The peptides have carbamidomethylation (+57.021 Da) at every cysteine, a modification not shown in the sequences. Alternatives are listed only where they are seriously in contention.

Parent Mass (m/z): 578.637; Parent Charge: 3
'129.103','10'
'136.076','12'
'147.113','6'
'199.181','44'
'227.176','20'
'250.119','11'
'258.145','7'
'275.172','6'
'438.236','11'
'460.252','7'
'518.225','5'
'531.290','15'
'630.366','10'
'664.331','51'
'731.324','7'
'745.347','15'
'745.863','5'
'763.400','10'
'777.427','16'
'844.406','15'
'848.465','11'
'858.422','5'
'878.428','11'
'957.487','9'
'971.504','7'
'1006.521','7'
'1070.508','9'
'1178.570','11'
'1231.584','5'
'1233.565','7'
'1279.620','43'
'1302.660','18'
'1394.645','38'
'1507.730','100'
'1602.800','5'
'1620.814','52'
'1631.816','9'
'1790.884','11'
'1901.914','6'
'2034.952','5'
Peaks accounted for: 129.103 y1-18, 136.076 imm. Y, 147.113 y1, 199.181 a2, 227.176 b2, 258.145 y2-17, 275.172 y2, 438.236 y3, 518.225 int PEYQ, 664.331 y5, 763.400 y6, 878.428 y7, 971.504 b9, 1006.521 y8, 1178.570 y10, 1279.620 y11, 1394.645 y12, 1507.730 y13, 1602.800 y14-18, 1620.814 y14
Possible sequences:
* ILLDTGDKDVPEYQK | 99%
Calculated monoisotopic mass: 1732.8883 Da
Cleavages seen: 12 of 14
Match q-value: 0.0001
Protein's organism: Trichoplusia ni
Residues the ladder does not order: G6-D7, P11-E12

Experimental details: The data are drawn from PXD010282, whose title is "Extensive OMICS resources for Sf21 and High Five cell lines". Species in the dataset: Spodoptera frugiperda and Trichoplusia ni. Conditions of this sample: strain: High Five; material: cells; extract: tryptic peptides, high pH reversed-phase prefractionated; method: MaxQuant Andromeda peak list, HCD FTMS. Protein digestion was performed with trypsin. Where isotope peaks gave a fragment's charge, it was converted to its singly charged m/z.